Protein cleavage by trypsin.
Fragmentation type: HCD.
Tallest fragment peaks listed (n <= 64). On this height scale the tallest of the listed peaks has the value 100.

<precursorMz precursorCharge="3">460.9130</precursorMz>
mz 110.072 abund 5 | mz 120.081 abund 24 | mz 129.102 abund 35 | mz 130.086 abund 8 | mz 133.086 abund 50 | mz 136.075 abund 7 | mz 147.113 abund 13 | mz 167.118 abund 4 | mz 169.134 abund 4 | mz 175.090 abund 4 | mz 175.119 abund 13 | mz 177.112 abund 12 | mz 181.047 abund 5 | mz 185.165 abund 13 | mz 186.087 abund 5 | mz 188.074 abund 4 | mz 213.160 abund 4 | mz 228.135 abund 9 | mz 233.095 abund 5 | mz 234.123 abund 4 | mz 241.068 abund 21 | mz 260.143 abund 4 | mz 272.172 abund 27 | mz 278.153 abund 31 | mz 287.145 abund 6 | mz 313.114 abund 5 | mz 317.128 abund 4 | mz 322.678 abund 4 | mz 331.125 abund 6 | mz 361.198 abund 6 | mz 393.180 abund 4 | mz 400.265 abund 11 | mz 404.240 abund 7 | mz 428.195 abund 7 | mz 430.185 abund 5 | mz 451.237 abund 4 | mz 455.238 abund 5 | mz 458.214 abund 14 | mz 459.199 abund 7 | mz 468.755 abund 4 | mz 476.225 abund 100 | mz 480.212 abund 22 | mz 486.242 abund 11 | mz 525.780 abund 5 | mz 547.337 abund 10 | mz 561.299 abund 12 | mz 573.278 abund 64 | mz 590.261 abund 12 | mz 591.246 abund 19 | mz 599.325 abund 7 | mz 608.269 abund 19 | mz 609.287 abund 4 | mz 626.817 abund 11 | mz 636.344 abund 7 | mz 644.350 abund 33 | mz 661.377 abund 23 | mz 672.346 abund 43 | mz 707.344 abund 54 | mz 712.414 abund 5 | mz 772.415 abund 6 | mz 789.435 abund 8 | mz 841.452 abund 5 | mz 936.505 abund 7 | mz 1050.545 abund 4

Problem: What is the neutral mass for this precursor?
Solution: Computed: 1379.717 Da. Method: (m/z − 1.00728) × 3.

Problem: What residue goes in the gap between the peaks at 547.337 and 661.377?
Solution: A gap of 114.040 fits asparagine (N), residue mass 114.043.

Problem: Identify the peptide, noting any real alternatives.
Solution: KMANFQNFKPR
Assignment confidence: confident, 99%

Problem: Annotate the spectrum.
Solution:
- 644.350: y5-NH3
- 272.172: y2
- 120.081: imm. F
- 661.377: y5
- 175.119: y1
- 561.299: y9 2+
- 400.265: y3
- 626.817: y10 2+
- 547.337: y4
- 789.435: y6
- 428.195: b4-NH3
- 936.505: y7
- 772.415: y6-NH3
- 455.238: p-NH3 3+
- 525.780: y8 2+
- 260.143: b2
- 468.755: y7 2+
- 1050.545: y8
- 317.128: MAN internal
- 322.678: y5-NH3 2+

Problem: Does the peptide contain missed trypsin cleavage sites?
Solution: The count is 1, after K1.

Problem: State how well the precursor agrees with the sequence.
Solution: The calculated m/z is 460.9117, so the error is +2.9 ppm.